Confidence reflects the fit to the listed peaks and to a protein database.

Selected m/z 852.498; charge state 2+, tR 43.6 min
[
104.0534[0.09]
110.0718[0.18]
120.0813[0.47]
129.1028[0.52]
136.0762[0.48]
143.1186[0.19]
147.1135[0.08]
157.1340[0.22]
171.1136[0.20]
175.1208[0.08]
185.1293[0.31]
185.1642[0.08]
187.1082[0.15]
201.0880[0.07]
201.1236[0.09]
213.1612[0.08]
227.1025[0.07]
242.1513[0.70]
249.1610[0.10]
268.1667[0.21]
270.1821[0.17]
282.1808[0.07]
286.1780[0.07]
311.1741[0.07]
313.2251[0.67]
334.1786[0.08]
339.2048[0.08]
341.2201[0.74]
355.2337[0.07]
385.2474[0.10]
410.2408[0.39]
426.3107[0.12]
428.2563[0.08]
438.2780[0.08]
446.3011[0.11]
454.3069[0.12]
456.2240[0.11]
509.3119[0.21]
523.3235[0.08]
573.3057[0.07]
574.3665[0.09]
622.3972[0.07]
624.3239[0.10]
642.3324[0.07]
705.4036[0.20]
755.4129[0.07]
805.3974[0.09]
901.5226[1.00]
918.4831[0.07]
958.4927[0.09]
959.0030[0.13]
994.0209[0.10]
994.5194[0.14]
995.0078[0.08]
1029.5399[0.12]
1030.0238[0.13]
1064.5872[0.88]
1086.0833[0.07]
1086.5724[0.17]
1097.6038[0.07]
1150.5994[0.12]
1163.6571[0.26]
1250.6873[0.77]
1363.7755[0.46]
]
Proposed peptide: ALGVISVYPVMQSVLK - 99%
Formula: C79H134N18O21S; Share of listed intensity explained: 68%; Cleavages seen: 10 of 15; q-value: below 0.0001; Source protein: Probable glycine dehydrogenase (decarboxylating) subunit 1 (gcvPA, Q72C59); Protein positions: 230-245; Protein's organism: Nitratidesulfovibrio vulgaris; Order taken from the database: A1-L2, P9-V10, M11-Q12, S13-L15
Labelled peaks: imm. M 104.0534, y1-H2O 129.1028, imm. Y 136.0762, internal LG-CO 143.1186, y1 147.1135, a2 157.1340, internal LG 171.1136, b2 185.1293, internal VI-CO 185.1642, internal SV 187.1082, internal IS 201.1236, internal VI 213.1612, b3 242.1513, internal LGV 270.1821, a4 313.2251, b4 341.2201, a5 426.3107, internal QSVL 428.2563, y4 446.3011, b5 454.3069, b6-H2O 523.3235, b7-H2O 622.3972, internal PVMQSV 642.3324, y6 705.4036, y8 901.5226, y9 1064.5872, y10 1163.6571, y11 1250.6873, y12 1363.7755

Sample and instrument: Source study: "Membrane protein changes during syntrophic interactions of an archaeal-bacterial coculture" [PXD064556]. Species listed for the study: Nitratidesulfovibrio vulgaris str. Hildenborough and Methanococcus maripaludis S2. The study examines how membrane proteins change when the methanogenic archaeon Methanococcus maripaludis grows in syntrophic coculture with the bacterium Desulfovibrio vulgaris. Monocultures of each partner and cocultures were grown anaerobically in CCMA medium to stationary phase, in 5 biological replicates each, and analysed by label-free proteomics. Sample details: material: whole cells; medium: CCMA medium, anaerobic, 37 °C; time: stationary phase. Protease: trypsin. Data were collected with HCD fragmentation on Orbitrap Exploris 480.